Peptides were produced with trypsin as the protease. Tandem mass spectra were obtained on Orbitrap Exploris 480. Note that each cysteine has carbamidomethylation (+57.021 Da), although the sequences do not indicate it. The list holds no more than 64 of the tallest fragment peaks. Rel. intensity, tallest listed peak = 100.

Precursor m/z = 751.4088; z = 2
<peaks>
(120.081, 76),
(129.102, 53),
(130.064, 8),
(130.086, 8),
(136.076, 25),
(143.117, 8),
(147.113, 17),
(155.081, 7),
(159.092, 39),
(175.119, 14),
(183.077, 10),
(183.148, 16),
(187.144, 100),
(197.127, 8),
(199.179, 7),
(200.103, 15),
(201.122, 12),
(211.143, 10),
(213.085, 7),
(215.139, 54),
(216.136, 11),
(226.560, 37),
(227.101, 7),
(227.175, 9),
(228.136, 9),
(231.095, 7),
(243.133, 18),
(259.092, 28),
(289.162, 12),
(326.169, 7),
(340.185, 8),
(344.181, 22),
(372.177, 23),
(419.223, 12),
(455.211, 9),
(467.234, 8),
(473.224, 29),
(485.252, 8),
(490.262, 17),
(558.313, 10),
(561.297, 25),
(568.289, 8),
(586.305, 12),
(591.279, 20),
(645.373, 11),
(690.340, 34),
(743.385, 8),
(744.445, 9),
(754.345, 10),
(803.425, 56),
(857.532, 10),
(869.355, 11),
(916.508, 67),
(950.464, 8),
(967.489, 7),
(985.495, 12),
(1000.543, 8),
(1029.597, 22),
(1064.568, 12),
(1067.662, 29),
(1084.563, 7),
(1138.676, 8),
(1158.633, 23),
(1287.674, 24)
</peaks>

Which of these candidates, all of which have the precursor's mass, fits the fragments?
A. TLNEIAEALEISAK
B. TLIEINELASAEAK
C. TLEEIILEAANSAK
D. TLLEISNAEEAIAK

TLEEIILEAANSAK, candidate C.

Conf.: 0.99
Interpreted peaks: 129.10: y(1)-H2O, 130.09: y(1)-NH3, 147.11: y(1), 187.14: a(2), 197.13: b(2)-H2O, 199.18: int(II-CO), 201.12: y(2)-NH3, 215.14: b(2), 227.18: int(II), 231.10: int(EE-CO), 243.13: int(LE), 259.09: int(EE), 326.17: b(3)-H2O, 344.18: b(3), 372.18: int(LEE), 419.22: y(4), 455.21: b(4)-H2O, 473.22: b(4), 490.26: y(5), 558.31: a(5), 561.30: y(6), 586.31: b(5), 690.34: y(7), 803.43: y(8), 916.51: y(9), 1029.60: y(10), 1158.63: y(11), 1287.67: y(12)